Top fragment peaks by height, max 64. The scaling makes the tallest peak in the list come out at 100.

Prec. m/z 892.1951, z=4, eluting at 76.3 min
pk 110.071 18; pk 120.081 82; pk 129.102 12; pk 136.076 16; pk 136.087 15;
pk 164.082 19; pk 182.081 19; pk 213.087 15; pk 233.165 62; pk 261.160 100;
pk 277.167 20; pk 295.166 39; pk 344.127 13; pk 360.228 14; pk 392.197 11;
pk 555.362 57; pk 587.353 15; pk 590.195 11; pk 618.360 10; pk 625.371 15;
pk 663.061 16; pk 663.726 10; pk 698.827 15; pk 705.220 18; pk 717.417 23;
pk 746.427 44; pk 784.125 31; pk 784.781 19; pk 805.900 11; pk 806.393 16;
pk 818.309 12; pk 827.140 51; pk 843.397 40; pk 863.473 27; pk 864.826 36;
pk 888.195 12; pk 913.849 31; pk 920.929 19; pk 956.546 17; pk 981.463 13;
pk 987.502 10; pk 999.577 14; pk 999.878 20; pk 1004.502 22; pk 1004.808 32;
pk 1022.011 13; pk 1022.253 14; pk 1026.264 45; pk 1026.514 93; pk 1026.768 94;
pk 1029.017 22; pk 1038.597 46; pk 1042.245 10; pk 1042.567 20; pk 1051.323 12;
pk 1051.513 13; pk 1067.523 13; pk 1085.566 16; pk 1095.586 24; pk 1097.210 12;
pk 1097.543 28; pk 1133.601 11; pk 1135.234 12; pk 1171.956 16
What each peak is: 120.081 is imm(F); 555.362 is y5; 1038.597 is y10; 843.397 is b21^3; 1097.543 is y29^3 isotope; 863.473 is y16^2; 1029.017 is y19^2; 277.167 is b2; 920.929 is b15^2; 164.082 is b1; 110.071 is imm(H); 1085.566 is y20^2; 136.076 is imm(Y); 698.827 is b11^2; 136.087 is a1; 1097.210 is y29^3; 392.197 is b3; 805.900 is b13^2; 618.360 is b5
ID: [Delta:H(2)C(2)]-HLDLIYNFGC[Carbamidomethyl]HLTDDYRPGVDPALSDPVLAR
How sure: long shot

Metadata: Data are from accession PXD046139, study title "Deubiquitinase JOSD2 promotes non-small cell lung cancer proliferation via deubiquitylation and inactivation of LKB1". This sample is of Homo sapiens origin. Conditions of this sample: material: cell lysate affinity pull-down. The sample was digested using trypsin. Spectra were recorded on Q Exactive Plus using HCD fragmentation.